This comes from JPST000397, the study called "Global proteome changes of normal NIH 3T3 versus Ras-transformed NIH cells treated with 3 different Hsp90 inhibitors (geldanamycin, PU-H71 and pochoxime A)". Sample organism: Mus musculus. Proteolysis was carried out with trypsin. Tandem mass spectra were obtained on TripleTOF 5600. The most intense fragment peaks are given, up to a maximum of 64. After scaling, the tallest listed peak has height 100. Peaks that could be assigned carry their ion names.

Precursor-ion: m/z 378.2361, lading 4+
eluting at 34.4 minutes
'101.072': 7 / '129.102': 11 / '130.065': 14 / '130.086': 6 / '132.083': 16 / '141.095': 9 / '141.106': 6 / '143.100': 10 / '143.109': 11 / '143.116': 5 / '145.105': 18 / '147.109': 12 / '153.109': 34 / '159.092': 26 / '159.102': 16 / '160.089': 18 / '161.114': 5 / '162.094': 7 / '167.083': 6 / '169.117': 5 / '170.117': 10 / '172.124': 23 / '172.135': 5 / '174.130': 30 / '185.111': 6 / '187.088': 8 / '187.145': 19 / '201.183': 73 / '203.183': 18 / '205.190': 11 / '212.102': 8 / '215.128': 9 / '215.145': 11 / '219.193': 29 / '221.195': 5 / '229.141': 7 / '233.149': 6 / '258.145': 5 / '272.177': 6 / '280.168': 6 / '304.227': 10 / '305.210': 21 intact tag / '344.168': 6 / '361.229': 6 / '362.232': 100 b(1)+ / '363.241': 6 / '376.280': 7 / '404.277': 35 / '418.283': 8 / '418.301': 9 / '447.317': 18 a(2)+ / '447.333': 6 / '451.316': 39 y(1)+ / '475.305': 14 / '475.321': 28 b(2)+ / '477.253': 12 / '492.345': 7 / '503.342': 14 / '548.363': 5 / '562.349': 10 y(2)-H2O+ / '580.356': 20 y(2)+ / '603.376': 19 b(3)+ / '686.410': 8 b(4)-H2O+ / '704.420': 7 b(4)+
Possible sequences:
* [iTRAQ8plex]-GIQTLLEK[iTRAQ8plex] 0.90
Molecular formula: C54[13C]14H120N16[15N]2O19; Precursor error: -15.5 ppm; Intensity explained: 28%; Cleavages seen: 6 of 7; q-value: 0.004; Organism: Mus musculus; Observed mass: 1508.915 Da; Stretches of unproven order: none